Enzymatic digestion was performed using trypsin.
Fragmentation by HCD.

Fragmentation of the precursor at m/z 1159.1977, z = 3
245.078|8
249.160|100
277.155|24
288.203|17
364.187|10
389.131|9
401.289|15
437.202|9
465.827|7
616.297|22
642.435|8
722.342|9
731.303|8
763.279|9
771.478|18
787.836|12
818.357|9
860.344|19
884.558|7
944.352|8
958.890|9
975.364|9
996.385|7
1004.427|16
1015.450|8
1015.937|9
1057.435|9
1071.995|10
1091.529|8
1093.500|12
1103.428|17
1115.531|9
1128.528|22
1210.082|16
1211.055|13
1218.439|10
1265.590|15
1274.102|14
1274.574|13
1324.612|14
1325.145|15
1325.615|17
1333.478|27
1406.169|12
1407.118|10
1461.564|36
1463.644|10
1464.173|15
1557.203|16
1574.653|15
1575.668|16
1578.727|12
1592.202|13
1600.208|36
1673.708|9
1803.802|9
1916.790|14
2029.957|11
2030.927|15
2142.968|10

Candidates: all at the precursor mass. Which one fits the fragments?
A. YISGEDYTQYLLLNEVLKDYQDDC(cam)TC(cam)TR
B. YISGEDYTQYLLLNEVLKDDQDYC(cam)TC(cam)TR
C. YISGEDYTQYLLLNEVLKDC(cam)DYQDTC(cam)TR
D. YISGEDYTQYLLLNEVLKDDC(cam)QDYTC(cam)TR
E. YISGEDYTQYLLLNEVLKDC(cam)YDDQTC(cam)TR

B
Matched fragment ions of the b and y series: 21 for A, 24 for B, 21 for C, 22 for D and 21 for E.

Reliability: high, 99%
Fragment assignments: 245.08 (internal ED); 249.16 (a2); 277.16 (b2); 364.19 (b3); 389.13 (internal SGED); 731.30 (y11++); 787.84 (y12++); 860.34 (y6); 975.36 (y7); 1015.45 (y16++); 1057.44 (b9); 1072.00 (y17++); 1103.43 (y8); 1128.53 (y18++); 1210.08 (y19++); 1218.44 (y9); 1265.59 (y20-NH3++); 1274.10 (y20++); 1324.61 (y21++); 1333.48 (y10); 1406.17 (y22++); 1461.56 (y11); 1463.64 (y23++); 1574.65 (y12); 1575.67 (y12 M+1); 1592.20 (b26-NH3++); 1600.21 (y26++); 1673.71 (y13); 1916.79 (y15); 2142.97 (y17)